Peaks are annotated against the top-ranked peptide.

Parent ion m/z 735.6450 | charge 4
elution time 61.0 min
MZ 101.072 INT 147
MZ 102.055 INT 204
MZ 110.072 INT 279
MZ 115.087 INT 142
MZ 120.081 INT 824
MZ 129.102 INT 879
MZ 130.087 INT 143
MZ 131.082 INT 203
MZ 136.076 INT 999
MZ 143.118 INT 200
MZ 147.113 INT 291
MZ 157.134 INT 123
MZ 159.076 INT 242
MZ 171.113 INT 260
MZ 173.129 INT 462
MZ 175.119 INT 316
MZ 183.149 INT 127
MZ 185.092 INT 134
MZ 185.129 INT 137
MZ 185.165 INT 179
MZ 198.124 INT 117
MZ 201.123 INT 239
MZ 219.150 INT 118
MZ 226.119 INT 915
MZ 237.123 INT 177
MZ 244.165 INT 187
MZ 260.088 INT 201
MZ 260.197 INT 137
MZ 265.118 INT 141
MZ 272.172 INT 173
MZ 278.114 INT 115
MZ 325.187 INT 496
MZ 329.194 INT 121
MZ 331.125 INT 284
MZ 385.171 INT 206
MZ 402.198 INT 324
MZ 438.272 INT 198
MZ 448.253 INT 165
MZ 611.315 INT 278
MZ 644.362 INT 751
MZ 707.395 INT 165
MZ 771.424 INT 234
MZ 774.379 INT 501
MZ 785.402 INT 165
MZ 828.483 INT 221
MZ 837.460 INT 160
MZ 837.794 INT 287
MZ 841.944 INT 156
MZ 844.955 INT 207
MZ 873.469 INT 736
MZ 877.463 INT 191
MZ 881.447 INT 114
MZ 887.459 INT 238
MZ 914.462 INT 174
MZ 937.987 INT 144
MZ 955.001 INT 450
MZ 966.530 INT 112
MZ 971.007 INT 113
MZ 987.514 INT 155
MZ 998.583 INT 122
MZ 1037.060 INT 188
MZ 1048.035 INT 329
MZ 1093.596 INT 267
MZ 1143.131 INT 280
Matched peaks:
147.113  y1+
260.197  y2+
644.362  y6+
828.483  y8+
998.583  y10+
881.447  y17++
937.987  y18++
987.514  y19++
1037.060  y20++
1093.596  y21++
1143.131  y22++
837.460  y24+++
159.076  b2+
331.125  b4+
966.530  b10+
129.102  y1-H2O+
130.087  y1-NH3+
1048.035  b21-NH3++
131.082  a2+
260.088  internal SDG
325.187  internal VPQ
385.171  internal PSAE
438.272  internal PQVI
101.072  imm(Q)
102.055  imm(E)
110.072  imm(H)
837.794  y24+++ 13C
Rank 1: ASDGVPQVIVVLTHGHSEDGLALPSAELK
Chance of being right: 0.99
Modified residues: none
Mass error: +3.7 ppm
Backbone bonds with an ion: 14 of 28
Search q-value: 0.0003
Order not shown by the fragments: A1-S2, D3-G4, P6-Q7, T13-D19, G20-L21, A22-L23, P24-E27

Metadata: Proteins were proteolysed with trypsin. Data were collected on Q Exactive HF-X.